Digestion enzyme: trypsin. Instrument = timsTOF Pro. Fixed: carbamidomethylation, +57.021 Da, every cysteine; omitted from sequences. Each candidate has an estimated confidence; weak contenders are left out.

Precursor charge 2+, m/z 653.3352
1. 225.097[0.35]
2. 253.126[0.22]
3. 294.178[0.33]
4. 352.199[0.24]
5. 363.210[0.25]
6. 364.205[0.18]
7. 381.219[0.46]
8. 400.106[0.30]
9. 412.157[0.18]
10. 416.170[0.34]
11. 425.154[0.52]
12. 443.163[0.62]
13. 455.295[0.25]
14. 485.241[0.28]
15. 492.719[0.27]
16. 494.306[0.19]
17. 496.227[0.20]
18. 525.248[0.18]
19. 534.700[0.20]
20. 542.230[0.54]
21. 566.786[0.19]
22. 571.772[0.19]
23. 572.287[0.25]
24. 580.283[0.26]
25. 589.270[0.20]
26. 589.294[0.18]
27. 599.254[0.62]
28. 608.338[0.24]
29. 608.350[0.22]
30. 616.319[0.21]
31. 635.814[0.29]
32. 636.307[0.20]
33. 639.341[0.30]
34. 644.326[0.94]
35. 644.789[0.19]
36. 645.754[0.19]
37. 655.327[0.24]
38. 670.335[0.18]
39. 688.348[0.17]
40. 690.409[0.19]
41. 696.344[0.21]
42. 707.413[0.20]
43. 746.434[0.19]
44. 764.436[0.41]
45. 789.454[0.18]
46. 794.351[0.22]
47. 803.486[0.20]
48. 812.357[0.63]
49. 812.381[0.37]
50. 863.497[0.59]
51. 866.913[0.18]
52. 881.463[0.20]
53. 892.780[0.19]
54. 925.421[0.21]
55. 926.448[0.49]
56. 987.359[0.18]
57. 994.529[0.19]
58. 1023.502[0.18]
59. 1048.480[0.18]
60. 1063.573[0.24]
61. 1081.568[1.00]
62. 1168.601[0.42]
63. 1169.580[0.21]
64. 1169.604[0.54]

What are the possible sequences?
- HSSMVGVNLPHK [high, 99%]

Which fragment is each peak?
ion	m/z
y3	381.219
y4	494.306
y5	608.350
y6	707.413
y7	764.436
y8	863.497
y9	994.529
y10	1081.568
y11	1168.601
b2	225.097
b4	443.163
b5	542.230
b6	599.254
b8	812.381
b11^2+	580.283
y3-H2O	363.210
y3-NH3	364.205
y10-H2O	1063.573
b4-H2O	425.154
b8-H2O	794.351
b11-NH3^2+	571.772
prec-H2O^2+	644.326
y11 isotope	1169.604

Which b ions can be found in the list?
b2, b4, b5, b6, b8 and b11.

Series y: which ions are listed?
y3, y4, y5, y6, y7, y8, y9, y10 and y11.